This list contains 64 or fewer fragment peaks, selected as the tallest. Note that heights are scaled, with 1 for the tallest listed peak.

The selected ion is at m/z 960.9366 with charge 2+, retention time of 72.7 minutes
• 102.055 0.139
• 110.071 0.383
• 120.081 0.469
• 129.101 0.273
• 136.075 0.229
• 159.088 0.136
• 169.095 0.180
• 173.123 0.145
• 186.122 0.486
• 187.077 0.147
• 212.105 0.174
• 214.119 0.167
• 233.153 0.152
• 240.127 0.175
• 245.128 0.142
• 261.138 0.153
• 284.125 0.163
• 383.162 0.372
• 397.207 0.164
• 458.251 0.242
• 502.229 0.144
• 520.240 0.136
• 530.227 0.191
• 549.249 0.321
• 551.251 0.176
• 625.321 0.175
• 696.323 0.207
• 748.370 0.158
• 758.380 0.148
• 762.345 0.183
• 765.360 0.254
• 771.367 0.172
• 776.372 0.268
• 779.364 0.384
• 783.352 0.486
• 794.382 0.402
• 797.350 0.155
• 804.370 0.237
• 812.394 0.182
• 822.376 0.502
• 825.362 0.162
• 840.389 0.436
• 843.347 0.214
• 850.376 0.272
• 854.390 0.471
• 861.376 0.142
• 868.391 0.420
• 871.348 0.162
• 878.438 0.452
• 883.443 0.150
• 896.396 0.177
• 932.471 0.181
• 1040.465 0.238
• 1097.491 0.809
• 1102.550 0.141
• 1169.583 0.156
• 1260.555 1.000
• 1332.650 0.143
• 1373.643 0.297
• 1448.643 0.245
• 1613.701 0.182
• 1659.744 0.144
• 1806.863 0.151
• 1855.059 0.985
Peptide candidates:
#1 EGVDFIYGWASFTEDGK (99%)
Modified residues: none | Chemical formula: C89H121N19O29 | Precursor neutral mass: 1919.859 Da
Fragment ions:
• 102.055 0.139 "a1"
• 110.071 0.383 "?"
• 120.081 0.469 "F immonium"
• 129.101 0.273 "y1-H2O"
• 136.075 0.229 "Y immonium"
• 159.088 0.136 "?"
• 169.095 0.180 "?"
• 173.123 0.145 "?"
• 186.122 0.486 "y2-H2O"
• 187.077 0.147 "?"
• 212.105 0.174 "?"
• 214.119 0.167 "?"
• 233.153 0.152 "?"
• 240.127 0.175 "?"
• 245.128 0.142 "?"
• 261.138 0.153 "?"
• 284.125 0.163 "?"
• 383.162 0.372 "b4-H2O"
• 397.207 0.164 "?"
• 458.251 0.242 "?"
• 502.229 0.144 "?"
• 520.240 0.136 "?"
• 530.227 0.191 "b5-H2O"
• 549.249 0.321 "y5"
• 551.251 0.176 "?"
• 625.321 0.175 "?"
• 696.323 0.207 "y6"
• 748.370 0.158 "?"
• 758.380 0.148 "?"
• 762.345 0.183 "?"
• 765.360 0.254 "?"
• 771.367 0.172 "?"
• 776.372 0.268 "?"
• 779.364 0.384 "?"
• 783.352 0.486 "y7"
• 794.382 0.402 "?"
• 797.350 0.155 "?"
• 804.370 0.237 "?"
• 812.394 0.182 "?"
• 822.376 0.502 "?"
• 825.362 0.162 "?"
• 840.389 0.436 "?"
• 843.347 0.214 "?"
• 850.376 0.272 "?"
• 854.390 0.471 "y8"
• 861.376 0.142 "?"
• 868.391 0.420 "?"
• 871.348 0.162 "?"
• 878.438 0.452 "?"
• 883.443 0.150 "?"
• 896.396 0.177 "?"
• 932.471 0.181 "?"
• 1040.465 0.238 "y9"
• 1097.491 0.809 "y10"
• 1102.550 0.141 "?"
• 1169.583 0.156 "?"
• 1260.555 1.000 "y11"
• 1332.650 0.143 "?"
• 1373.643 0.297 "y12"
• 1448.643 0.245 "?"
• 1613.701 0.182 "?"
• 1659.744 0.144 "?"
• 1806.863 0.151 "?"
• 1855.059 0.985 "?"

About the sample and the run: The protease here was trypsin.